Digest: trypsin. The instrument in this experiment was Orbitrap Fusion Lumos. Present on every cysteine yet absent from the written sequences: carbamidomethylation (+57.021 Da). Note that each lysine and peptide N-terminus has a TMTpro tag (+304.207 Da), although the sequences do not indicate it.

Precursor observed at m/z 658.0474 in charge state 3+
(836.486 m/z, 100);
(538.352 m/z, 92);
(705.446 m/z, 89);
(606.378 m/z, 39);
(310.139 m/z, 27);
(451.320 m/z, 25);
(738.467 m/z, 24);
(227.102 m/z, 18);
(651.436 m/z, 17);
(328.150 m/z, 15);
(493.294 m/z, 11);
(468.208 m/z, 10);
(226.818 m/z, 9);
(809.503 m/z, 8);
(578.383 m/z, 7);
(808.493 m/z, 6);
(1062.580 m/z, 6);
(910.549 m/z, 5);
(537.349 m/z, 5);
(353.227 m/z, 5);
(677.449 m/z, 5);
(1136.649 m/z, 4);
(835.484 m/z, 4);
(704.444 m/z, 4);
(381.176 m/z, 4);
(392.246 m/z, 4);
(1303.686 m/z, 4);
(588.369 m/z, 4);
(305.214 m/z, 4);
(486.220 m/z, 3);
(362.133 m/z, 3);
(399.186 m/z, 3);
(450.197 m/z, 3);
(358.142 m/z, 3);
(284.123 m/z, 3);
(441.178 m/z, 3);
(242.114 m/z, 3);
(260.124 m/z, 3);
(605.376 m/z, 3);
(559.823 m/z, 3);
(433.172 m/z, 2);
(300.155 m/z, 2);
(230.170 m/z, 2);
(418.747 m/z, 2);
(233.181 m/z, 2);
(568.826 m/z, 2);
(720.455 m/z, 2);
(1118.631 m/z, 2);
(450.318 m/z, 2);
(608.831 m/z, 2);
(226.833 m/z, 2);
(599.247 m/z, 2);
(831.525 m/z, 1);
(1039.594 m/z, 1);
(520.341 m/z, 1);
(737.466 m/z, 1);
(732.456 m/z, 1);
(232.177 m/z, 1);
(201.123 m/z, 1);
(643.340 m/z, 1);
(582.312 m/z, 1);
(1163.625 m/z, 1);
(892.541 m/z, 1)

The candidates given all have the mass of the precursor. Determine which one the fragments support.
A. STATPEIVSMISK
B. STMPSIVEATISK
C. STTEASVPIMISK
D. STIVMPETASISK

Answer D: STIVMPETASISK.

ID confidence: 0.99
Interpreted peaks:
836.486 → b5
538.352 → y2
705.446 → b4
606.378 → b3
310.139 → int PET-H2O
451.320 → y1
738.467 → y4
227.102 → int PE
651.436 → y3
328.150 → int PET
493.294 → b2
809.503 → y5
578.383 → a3
808.493 → a5
1062.580 → b7
910.549 → y6
677.449 → a4
1136.649 → y8
392.246 → b1
1303.686 → b10-H2O
588.369 → b3-H2O
305.214 → tag ion
486.220 → int PETAS
399.186 → int PETA
358.142 → int MPE
242.114 → int TAS-H2O
260.124 → int TAS
559.823 → y8-H2O²⁺
568.826 → y8²⁺
720.455 → y4-H2O
1118.631 → y8-H2O
1039.594 → y7
520.341 → y2-H2O
201.123 → int SI
1163.625 → b8
892.541 → y6-H2O